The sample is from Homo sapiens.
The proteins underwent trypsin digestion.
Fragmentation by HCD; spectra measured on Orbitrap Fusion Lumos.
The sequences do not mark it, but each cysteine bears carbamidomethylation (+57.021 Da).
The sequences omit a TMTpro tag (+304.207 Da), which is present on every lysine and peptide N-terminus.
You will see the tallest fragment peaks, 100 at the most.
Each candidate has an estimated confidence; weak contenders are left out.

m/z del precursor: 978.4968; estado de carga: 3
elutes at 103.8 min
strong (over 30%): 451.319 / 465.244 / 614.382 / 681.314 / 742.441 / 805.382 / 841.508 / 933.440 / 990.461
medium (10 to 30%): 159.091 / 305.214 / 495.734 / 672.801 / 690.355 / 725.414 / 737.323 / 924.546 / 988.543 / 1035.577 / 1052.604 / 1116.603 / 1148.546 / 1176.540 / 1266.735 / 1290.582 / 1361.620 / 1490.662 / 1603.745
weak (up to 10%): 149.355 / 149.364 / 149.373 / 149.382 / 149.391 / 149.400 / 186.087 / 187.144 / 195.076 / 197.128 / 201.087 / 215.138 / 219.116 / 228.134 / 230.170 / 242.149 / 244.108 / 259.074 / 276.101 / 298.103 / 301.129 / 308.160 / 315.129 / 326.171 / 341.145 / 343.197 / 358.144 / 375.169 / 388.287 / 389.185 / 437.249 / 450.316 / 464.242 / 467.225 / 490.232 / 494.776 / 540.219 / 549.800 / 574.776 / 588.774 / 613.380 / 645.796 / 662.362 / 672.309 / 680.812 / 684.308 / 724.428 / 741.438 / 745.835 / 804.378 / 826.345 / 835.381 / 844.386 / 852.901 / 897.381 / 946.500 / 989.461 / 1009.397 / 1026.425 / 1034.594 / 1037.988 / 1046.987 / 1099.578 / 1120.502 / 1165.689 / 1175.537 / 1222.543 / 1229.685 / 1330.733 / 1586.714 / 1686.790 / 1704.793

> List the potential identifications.
CPQDQGWNAEITLQM[Oxidation]VQYK
Probability correct: 0.99

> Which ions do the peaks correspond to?
imm W 159.09
int. QG 186.09
int. IT-CO 187.14
int. IT-H2O 197.13
int. AE 201.09
int. IT 215.14
int. VQ 228.13
int. LQ 242.15
int. GW 244.11
int. QM[Oxidation] 276.10
int. WN 301.13
whole tag 305.21
int. NAE 315.13
int. PQD 341.15
int. TLQ 343.20
int. QM[Oxidation]V 375.17
int. LQM[Oxidation] 389.19
a1 437.25
y1 451.32
b1 465.24
int. TLQM[Oxidation] 490.23
y5 2+ 494.78
y2 614.38
a3 662.36
b3 690.36
y3-H2O 724.43
y3-NH3 725.41
y3 742.44
b4 805.38
y4 841.51
y5-CH4SO 924.55
b5 933.44
y5 988.54
b6 990.46
y6-CH4SO 1052.60
y6-NH3 1099.58
y6 1116.60
a7 1148.55
y7-CH4SO 1165.69
b7 1176.54
y7 1229.69
y8-CH4SO 1266.74
b8 1290.58
y8 1330.73
b9 1361.62
b10 1490.66
b11-NH3 1586.71
b11 1603.75
b12-H2O 1686.79
b12 1704.79

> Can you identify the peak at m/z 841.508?
m/z 841.508, ion y4, the last 4 residues (VQYK), charge 1+.